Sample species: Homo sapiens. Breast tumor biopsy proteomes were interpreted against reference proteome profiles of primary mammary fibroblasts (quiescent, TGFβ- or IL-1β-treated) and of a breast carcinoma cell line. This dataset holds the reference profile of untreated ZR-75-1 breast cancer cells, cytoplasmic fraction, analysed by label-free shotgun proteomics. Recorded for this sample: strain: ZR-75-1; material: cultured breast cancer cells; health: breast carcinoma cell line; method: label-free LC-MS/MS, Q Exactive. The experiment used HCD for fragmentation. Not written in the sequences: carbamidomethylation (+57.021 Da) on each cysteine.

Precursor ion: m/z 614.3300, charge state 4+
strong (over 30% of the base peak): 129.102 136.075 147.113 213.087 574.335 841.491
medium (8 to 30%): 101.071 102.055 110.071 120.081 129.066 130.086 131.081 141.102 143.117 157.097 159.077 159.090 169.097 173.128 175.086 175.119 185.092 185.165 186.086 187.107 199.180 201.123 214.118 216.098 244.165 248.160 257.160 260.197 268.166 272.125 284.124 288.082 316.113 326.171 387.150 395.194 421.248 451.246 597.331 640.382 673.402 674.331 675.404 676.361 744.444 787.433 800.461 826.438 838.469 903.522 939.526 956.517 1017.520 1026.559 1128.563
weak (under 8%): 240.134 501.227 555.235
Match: [+43.0058]-GDLISATKAAAGKVGDDPAVWQLK (90%)
Modifications: carbamylation on the N-terminus
Formula: C108H176N30O35
Share of listed intensity explained: 41%
Backbone bonds with an ion: 8 of 23
Protein: Talin-1 (TLN1, Q9Y490)
Position in protein: 2092-2115
Observed mass: 2453.291 Da
Interpreted peaks:
- 101.071: immonium Q
- 129.102: y1-H2O
- 130.086: y1-NH3
- 147.113: y1
- 159.090: immonium W
- 214.118: internal AAA
- 257.160: internal AGK
- 260.197: y2
- 268.166: internal PAV
- 272.125: internal VGD
- 284.124: internal DPA
- 288.082: internal GDD
- 387.150: internal VGDD
- 421.248: y7++
- 574.335: y4
- 673.402: y5
- 744.444: y6
- 841.491: y7
- 956.517: y8
- 1128.563: y10